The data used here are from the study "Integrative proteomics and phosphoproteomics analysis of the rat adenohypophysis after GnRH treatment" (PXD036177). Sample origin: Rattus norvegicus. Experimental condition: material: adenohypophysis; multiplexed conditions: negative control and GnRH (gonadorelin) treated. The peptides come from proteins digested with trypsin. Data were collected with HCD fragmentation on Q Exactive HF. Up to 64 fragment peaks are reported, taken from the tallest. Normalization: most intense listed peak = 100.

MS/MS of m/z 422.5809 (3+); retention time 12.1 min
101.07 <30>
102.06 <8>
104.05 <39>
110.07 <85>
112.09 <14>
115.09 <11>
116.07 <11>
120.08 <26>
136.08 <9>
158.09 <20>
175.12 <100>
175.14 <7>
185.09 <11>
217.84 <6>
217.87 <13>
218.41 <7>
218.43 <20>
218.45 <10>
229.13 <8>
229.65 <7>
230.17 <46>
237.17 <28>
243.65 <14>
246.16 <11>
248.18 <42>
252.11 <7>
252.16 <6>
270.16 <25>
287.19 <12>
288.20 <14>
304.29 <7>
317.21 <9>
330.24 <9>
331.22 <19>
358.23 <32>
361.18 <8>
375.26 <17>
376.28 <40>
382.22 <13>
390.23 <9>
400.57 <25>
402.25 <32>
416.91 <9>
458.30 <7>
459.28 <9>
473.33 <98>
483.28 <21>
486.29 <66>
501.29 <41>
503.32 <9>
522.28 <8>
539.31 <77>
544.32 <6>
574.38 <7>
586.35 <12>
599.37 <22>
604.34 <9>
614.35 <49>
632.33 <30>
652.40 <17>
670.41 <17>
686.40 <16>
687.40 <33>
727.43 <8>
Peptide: [TMT6plex]-GAQQIHNIR, 99%
Mods: a TMT 6/10/11-plex tag on the N-terminus | Chemical formula: C51[13C]4H93N18[15N]O15 | Precursor mass error: +0.4 ppm | Backbone bonds with an ion: 8 of 8 | Taxon: Rattus norvegicus | Measured neutral mass: 1264.721 Da
Assignments: y(1) at 175.12, y(2) at 288.20, y(3) at 402.25, y(4) at 539.31, y(4)^2 at 270.16, y(5) at 652.40, b(1) at 287.19, b(2) at 358.23, b(3) at 486.29, b(4) at 614.35, b(5) at 727.43, y(1)-NH3 at 158.09, y(4)-NH3 at 522.28, y(6)-NH3^2 at 382.22, a(2) at 330.24, a(4) at 586.35, precursor-NH3^3 at 416.91, internal-HN at 252.11, imm(Q) at 101.07, imm(H) at 110.07, imm(R-NH3) at 112.09, cleaved tag at 230.17